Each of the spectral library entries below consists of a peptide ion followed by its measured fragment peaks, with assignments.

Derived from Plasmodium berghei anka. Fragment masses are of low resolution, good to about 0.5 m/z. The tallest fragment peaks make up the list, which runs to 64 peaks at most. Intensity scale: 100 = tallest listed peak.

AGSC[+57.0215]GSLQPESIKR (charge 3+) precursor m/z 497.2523
129.1 14 b2
131.1 4
133.0 7
145.1 3
173.1 5
175.1 11 y1
196.1 2
199.2 6
214.1 3
215.1 3
216.1 4 b3
218.2 3
227.1 4
240.1 6
242.2 7
248.1 3
258.1 2
275.2 3
287.1 7
303.2 4 y2
305.1 8
347.1 3
358.1 2 b4-H2O
365.4 22 y6²⁺
374.0 3
399.2 3 y3-NH3
400.0 3
416.2 4 y3
418.2 3
420.4 11 y7-H2O²⁺ or b9-H2O²⁺
421.1 5
425.9 7
435.2 3
445.1 2
468.2 4
469.1 3
485.3 3
486.0 2
487.2 2
502.1 7 b6-H2O
503.2 19 y4
504.3 5 y4+i
520.2 4
544.2 3
557.9 10 y10²⁺
614.2 3 y5-H2O
615.2 6
616.1 2
618.2 3
632.2 7 y5
633.2 5
637.8 4 y11²⁺
711.4 2 y6-H2O
712.3 4 y6-NH3
729.3 100 y6
730.3 39 y6+i
781.2 6
840.4 7
841.4 3
857.3 11 y7
858.3 4
970.4 3 y8
1114.5 4 y10
1115.6 2 y10+i
Estimated probability: 99%